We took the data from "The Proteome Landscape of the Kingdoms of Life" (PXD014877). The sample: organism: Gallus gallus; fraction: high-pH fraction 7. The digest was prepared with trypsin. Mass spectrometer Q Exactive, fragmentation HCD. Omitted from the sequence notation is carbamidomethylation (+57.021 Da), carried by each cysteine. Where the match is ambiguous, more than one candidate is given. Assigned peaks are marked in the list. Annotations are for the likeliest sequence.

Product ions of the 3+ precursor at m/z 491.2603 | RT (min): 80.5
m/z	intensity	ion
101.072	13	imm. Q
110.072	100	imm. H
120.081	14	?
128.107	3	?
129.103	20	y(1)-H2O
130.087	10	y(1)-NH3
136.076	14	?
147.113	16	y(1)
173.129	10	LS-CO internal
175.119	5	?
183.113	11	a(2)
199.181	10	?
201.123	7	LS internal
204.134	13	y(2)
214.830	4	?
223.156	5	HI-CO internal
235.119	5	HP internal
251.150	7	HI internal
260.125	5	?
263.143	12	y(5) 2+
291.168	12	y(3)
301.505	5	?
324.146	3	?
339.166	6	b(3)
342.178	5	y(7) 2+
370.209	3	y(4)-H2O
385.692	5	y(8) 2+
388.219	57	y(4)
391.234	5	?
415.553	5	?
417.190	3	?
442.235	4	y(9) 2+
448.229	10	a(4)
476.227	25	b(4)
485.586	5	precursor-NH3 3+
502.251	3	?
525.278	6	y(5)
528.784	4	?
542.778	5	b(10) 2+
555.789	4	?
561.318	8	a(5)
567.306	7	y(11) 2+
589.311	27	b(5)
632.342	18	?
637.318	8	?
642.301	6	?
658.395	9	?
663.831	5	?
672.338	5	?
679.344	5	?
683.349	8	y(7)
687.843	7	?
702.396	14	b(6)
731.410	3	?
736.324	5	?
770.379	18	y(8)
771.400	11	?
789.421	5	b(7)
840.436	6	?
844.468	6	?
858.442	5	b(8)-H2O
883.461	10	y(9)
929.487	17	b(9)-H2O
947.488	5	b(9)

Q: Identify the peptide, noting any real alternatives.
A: (-17.03)-QVQHILSSAHPSGK
Match confidence: near certain, 99%